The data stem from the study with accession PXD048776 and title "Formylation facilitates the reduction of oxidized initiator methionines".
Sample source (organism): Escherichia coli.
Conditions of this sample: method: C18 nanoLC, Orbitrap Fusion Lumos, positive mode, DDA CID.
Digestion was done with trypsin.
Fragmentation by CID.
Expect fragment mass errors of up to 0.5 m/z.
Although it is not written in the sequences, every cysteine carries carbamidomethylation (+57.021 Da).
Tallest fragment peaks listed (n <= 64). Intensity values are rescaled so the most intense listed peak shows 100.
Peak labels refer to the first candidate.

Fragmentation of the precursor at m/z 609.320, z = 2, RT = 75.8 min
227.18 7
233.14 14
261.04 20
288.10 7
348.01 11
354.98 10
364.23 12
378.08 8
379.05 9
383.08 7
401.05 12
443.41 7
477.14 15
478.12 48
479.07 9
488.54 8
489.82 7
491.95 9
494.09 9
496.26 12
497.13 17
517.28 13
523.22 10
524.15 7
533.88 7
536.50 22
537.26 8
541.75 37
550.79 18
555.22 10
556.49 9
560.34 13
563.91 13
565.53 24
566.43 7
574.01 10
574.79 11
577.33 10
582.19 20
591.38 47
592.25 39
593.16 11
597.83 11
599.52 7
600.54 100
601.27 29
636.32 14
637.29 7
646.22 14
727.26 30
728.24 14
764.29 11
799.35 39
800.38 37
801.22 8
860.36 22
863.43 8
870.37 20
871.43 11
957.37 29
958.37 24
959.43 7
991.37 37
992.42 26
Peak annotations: 288.10 (y2 +IR); 799.35 (y6); 870.37 (y7 +A); 957.37 (y8 +S); 261.04 (b2 +M(+15.99)L); 348.01 (b3 +S); 401.05 (b4-H2O); 233.14 (a2); 600.54 (precursor-H2O(2+)); 871.43 (y7 iso1)
Hits: {"M(+15.99)LSAPVWEIR": "95%"}
Calculated mass: 1216.6274 Da | Bonds covered: 4 of 9 | From protein: UPF0306 protein YhbP (yhbP, Q8XA94) | Protein positions: 110-119 | Organism: Escherichia coli | Residues the ladder does not order: M1-L2, P5-E8, I9-R10